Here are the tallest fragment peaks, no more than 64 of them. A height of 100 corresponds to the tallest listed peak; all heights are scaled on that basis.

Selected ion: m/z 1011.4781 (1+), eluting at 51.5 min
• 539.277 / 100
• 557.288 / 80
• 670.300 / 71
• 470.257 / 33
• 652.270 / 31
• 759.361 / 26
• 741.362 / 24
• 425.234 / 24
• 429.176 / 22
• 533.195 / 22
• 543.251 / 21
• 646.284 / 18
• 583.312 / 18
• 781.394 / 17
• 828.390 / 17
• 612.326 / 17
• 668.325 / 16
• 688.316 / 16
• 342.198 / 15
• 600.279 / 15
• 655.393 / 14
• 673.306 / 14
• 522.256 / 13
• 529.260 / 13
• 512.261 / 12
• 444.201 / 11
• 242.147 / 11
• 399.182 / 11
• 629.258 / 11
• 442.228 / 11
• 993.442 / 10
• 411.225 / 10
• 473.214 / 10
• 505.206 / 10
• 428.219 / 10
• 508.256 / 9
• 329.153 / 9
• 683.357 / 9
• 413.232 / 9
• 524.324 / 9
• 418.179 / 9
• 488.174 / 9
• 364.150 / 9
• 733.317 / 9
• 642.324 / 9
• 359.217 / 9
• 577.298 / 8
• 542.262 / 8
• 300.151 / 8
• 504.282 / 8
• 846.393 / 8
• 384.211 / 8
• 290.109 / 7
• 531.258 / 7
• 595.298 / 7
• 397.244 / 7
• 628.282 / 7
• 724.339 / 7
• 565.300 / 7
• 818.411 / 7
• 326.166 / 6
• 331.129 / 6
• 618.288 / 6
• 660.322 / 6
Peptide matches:
* DIIQSMASF, 99%
Mods: none | Bond coverage: 6 of 8 | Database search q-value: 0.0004 | Measured neutral mass: 1010.471 Da | Stretches of unproven order: D1-I3
What each peak is:
242.147,int. IQ
290.109,int. SMA
342.198,b3
470.257,b4
539.277,b5-H2O
557.288,b5
652.270,y6-H2O
660.322,a6
688.316,b6
741.362,b7-H2O
759.361,b7
828.390,b8-H2O
846.393,b8

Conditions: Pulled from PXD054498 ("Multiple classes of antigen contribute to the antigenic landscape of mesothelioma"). Sampled organism(s): Homo sapiens. Sample conditions: material: pleural effusion cells; clinical group: epithelioid malignant pleural mesothelioma; extract: HLA class I peptides (W6/32 immunoprecipitation). These are peptides measured without any protease digest. These spectra were measured on Bruker Daltonics timsTOF series.